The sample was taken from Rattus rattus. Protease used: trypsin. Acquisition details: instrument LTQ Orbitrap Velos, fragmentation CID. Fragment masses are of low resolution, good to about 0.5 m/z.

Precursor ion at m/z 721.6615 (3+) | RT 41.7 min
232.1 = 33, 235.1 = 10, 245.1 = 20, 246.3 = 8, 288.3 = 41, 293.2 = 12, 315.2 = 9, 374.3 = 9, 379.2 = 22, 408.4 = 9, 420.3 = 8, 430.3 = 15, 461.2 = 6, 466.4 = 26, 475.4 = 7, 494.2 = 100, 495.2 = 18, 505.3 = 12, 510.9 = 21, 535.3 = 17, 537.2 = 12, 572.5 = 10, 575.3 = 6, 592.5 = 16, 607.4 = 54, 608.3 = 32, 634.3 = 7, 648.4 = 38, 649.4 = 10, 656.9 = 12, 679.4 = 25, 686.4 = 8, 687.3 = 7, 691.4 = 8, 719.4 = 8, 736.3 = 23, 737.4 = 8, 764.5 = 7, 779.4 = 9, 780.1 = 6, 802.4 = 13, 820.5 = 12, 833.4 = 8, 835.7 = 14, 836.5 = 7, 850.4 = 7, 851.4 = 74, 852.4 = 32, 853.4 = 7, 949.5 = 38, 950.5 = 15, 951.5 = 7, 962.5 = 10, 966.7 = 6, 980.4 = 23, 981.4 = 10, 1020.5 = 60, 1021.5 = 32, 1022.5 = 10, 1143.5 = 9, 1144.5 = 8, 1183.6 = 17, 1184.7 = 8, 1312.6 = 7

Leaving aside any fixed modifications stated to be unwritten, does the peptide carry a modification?
Yes, it is modified: an iTRAQ 8-plex tag on the N-terminus and oxidation on M14.

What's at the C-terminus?
Arginine, written R.

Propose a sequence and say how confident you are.
[+304.2054]-DDIATEAYEDELDM[+15.9949]GR (prob. 0.99)

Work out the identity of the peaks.
232.1: y2
379.2: y3
420.3: b1
475.4: b6++
494.2: y4
495.2: y4 M+1
510.9: b7++
535.3: b2
572.5: y9++
592.5: b8++
607.4: y5
648.4: b3
649.4: b3 M+1
656.9: b9++
691.4: a4
719.4: b4
736.3: y6
737.4: y6 M+1
802.4: b5-H2O
820.5: b5
833.4: y7-H2O
835.7: b12++
851.4: y7
852.4: y7 M+1
949.5: b6
950.5: b6 M+1
980.4: y8
981.4: y8 M+1
1020.5: b7
1021.5: b7 M+1
1143.5: y9
1183.6: b8
1184.7: b8 M+1
1312.6: b9